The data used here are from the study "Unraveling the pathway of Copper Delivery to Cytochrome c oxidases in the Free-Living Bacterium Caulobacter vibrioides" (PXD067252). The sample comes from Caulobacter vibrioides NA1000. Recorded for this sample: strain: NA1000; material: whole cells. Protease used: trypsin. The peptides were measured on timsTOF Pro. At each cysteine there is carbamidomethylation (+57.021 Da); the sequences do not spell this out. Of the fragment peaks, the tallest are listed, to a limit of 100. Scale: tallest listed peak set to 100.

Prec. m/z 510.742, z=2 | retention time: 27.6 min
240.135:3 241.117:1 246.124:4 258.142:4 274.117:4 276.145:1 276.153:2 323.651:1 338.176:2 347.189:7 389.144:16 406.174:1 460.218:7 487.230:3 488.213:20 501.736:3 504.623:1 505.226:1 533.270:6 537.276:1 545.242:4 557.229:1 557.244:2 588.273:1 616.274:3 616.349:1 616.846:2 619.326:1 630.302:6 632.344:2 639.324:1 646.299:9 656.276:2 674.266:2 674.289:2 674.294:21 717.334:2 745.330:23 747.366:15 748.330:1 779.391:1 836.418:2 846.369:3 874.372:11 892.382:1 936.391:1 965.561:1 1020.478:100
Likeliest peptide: unidentified
Neutral mass: 1019.469 Da